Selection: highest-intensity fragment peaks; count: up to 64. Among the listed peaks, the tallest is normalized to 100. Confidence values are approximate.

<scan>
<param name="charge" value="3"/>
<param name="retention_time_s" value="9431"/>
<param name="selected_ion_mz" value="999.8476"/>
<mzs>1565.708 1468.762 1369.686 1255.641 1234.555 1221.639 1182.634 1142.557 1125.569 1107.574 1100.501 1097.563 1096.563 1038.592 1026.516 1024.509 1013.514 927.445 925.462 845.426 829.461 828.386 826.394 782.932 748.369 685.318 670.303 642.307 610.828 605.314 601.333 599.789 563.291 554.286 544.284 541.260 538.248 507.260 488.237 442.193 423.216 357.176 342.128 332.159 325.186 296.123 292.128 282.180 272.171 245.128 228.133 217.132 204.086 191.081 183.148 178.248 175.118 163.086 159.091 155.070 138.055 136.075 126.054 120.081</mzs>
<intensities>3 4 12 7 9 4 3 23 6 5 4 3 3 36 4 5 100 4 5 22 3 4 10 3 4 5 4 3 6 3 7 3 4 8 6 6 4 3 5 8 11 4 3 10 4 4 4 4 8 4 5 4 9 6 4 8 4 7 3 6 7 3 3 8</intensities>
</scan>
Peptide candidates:
- [Carbamyl]-FTPSEQVEGVVVTLVNLEPAPGFSANPR [0.40]
Precursor neutral mass: 2996.521 Da
Peak labels:
120.081 → F immonium
163.086 → a1+
175.118 → y1+
191.081 → b1+
228.133 → QV internal
272.171 → y2+
292.128 → b2+
357.176 → EQV internal
423.216 → y8++
442.193 → PSEQ internal
507.260 → y10++
541.260 → PSEQV internal
544.284 → y5+
670.303 → PSEQVE internal
748.369 → y7+
845.426 → y8+
1013.514 → y10+
1142.557 → y11+
1255.641 → y12+
1369.686 → y13+
1468.762 → y14+

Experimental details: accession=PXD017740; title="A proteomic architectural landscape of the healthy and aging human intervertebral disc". The sample comes from Homo sapiens. Conditions of this sample: material: intervertebral disc; extract: 4M guanidine hydrochloride extract, tryptic peptides; fraction: high pH reversed-phase fraction 2. The digesting enzyme was trypsin. MS2 spectra: HCD, acquired on Orbitrap Fusion Lumos.